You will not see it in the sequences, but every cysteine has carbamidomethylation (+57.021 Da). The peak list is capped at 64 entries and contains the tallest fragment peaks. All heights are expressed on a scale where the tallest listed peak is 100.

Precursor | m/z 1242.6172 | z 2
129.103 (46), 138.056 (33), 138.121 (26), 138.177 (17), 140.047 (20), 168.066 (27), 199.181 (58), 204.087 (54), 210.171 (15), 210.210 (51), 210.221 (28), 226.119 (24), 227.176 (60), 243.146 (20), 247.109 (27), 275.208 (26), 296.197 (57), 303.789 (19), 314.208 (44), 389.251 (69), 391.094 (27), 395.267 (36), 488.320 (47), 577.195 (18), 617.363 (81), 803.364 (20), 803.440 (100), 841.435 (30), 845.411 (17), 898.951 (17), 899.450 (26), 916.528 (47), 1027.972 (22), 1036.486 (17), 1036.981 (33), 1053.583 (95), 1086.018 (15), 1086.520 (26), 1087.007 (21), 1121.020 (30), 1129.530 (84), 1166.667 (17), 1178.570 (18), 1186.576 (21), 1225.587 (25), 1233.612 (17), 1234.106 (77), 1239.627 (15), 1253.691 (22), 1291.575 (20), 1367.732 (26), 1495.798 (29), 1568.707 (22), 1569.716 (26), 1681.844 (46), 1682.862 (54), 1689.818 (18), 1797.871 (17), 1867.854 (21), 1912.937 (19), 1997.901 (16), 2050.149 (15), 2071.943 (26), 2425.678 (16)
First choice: IISVCDDGEQNSIHLWEVNKK (confident)
Monoisotopic mass: 2483.2115 Da
Precursor error: +3.4 ppm
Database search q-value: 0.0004
Source protein: Lethal(2) giant larvae protein homolog 1-like isoform X1 (LOC116296285, A0A6P8I5D4)
Protein positions: 93-113
Neutral mass: 2483.220 Da
Fragment ions: y2 = 275.208; y3 = 389.251; y4 = 488.320; y5 = 617.363; y6 = 803.440; y7 = 916.528; y8 = 1053.583; y9 = 1166.667; y10 = 1253.691; y11 = 1367.732; y12 = 1495.798; y14 = 1681.844; y14²⁺ = 841.435; y15²⁺ = 898.951; y17 = 2071.943; y17²⁺ = 1036.486; y18²⁺ = 1086.018; y19²⁺ = 1129.530; b2 = 227.176; b3 = 314.208; b7 = 803.364; b14 = 1568.707; b16 = 1867.854; y1-H2O = 129.103; y17-NH3²⁺ = 1027.972; y19-NH3²⁺ = 1121.020; b3-H2O = 296.197; b4-H2O = 395.267; a2 = 199.181; p-H2O²⁺ = 1233.612; p-NH3²⁺ = 1234.106; internal NK = 243.146; internal CDD = 391.094; y15²⁺ 13C = 899.450; y17²⁺ 13C = 1036.981; y18²⁺ 13C = 1086.520; b14 13C = 1569.716; y14 13C = 1682.862

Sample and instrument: Sample origin: Actinia fragacea. Protease for the digest: trypsin. Mass spectrometer: Q Exactive HF. Fragmentation method: HCD.